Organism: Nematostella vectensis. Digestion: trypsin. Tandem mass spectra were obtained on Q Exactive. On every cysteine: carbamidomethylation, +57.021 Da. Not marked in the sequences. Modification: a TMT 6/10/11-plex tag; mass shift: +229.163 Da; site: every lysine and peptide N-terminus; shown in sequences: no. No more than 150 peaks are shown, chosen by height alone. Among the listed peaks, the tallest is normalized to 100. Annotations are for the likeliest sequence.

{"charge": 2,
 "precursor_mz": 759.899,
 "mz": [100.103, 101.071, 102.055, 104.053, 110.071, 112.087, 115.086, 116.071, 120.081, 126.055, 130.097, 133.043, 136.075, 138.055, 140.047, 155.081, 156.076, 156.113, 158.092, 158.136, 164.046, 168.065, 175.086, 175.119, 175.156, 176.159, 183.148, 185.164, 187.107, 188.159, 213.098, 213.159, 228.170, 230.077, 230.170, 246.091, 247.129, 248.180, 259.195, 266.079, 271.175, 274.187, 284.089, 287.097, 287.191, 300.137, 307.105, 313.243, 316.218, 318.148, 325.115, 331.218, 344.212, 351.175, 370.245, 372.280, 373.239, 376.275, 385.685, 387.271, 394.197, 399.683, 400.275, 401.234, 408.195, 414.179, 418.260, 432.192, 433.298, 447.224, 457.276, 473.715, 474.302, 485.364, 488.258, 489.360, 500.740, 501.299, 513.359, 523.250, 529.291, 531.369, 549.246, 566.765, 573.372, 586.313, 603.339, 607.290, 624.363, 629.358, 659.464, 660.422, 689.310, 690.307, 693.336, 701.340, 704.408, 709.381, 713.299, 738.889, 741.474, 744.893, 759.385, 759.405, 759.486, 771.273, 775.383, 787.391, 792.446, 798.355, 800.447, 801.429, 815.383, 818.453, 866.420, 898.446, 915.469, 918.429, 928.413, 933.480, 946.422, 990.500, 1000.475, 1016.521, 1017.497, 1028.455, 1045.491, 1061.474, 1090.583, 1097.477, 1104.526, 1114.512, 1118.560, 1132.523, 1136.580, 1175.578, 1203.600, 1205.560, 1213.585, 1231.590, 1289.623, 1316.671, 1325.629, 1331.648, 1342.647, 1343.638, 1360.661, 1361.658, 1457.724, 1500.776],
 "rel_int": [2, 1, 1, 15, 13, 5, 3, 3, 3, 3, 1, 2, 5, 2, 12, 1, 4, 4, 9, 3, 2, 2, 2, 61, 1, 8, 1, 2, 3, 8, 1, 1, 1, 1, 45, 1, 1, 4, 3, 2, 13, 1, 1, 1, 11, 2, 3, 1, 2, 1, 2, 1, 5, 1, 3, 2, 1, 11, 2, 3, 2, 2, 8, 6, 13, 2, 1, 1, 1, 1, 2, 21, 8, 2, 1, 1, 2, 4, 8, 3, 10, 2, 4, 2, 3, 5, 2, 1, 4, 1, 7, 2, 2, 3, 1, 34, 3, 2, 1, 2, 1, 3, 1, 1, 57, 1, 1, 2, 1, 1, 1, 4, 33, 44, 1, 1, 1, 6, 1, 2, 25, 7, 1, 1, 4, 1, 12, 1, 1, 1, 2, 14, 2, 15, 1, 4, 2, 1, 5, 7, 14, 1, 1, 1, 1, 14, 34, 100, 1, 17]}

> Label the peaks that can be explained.
175.119: y1 +R; 387.271: y3 +VL; 474.302: y4 +S; 573.372: y5 +V; 704.408: y6 +M; 818.453: y7 +N; 933.480: y8 +D; 990.500: y9 +G; 1118.560: y10 +Q; 1175.578: y11 +G; 287.191: b1 +G; 344.212: b2 +G; 401.234: b3 +G; 529.291: b4 +Q; 586.313: b5 +G; 701.340: b6 +D; 815.383: b7 +N; 946.422: b8 +M; 1045.491: b9 +V; 1132.523: b10 +S; 1231.590: b11 +V; 158.092: y1-NH3; 271.175: y2-NH3; 370.245: y3-NH3; 457.276: y4-NH3; 800.447: y7-H2O; 801.429: y7-NH3; 915.469: y8-H2O; 798.355: b7-NH3; 928.413: b8-H2O; 1028.455: b9-NH3; 1114.512: b10-H2O; 1213.585: b11-H2O; 259.195: a1; 316.218: a2; 373.239: a3; 501.299: a4; 787.391: a7; 918.429: a8; 1017.497: a9; 1104.526: a10; 1203.600: a11; 185.164: internal VL-CO; 187.107: internal VS; 213.159: internal VL; 230.077: internal DN; 246.091: internal NM; 287.097: internal GDN; 300.137: internal MVS-H2O; 318.148: internal MVS; 432.192: internal NMVS; 101.071: immonium Q; 104.053: immonium M; 112.087: immonium R-NH3; 230.170: cleaved tag

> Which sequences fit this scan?
GGGQGDNMVSVLR, probability 0.99

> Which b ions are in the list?
b1, b2, b3, b4, b5, b6, b7, b8, b9, b10 and b11.

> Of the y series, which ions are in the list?
y1, y3, y4, y5, y6, y7, y8, y9, y10 and y11.

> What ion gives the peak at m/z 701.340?
m/z: 701.340 | Ion: b6 | Description: the first 6 residues (GGGQGD), charge 1+